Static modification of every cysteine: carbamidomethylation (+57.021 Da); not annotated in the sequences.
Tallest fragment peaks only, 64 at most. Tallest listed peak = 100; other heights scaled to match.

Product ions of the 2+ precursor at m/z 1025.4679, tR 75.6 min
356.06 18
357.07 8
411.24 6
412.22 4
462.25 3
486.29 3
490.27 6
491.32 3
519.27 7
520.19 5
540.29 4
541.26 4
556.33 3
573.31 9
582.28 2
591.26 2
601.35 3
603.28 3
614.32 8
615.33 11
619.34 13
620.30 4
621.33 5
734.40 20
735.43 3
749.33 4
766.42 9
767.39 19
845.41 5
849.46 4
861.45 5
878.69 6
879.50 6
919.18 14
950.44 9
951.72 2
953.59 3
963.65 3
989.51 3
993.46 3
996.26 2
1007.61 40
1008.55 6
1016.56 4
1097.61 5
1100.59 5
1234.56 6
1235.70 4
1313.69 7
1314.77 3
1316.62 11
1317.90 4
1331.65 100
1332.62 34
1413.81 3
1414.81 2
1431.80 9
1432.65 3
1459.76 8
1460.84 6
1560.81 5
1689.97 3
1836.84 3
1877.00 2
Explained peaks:
- y3, 490.27
- y4, 619.34
- y5, 734.40
- y6, 849.46
- y7, 950.44
- y8, 1097.61
- y9, 1234.56
- y10, 1331.65
- y11, 1459.76
- y13++, 845.41
- y14, 1836.84
- y14++, 919.18
- b4, 462.25
- b5, 591.26
- b8, 953.59
- b9, 1100.59
- b11, 1316.62
- b12, 1431.80
- b13, 1560.81
- y8-H2O++, 540.29
- y10-H2O, 1313.69
- b5-H2O, 573.31
- b12-H2O, 1413.81
- parent-H2O++, 1016.56
- y3 M+1, 491.32
- y4 M+1, 620.30
- y5 M+1, 735.43
- y9 M+1, 1235.70
- y10-H2O M+1, 1314.77
- y10 M+1, 1332.62
- b12 M+1, 1432.65
- y11 M+1, 1460.84
Peptide matches: {"NVFTEKPHFTDDEWER": 0.99}
Modified residues: none; Elemental formula: C92H128N24O30; Monoisotopic mass: 2048.9228 Da; Share of listed intensity explained: 60%; Bond coverage: 12 of 15; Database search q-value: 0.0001; From protein: Inosose dehydratase (iolE, P42416); Taxon: Bacillus subtilis

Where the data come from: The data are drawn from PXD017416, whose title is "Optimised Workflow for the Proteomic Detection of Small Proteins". Material from Bacillus subtilis subsp. subtilis str. 168 was analysed. Sample details: strain: 168 trp+; material: cells; extract: trypsin digest; method: LTQ Orbitrap Elite, CID. Enzyme: trypsin. Fragmentation by CID. MS2 resolution: low (0.5 m/z tolerance).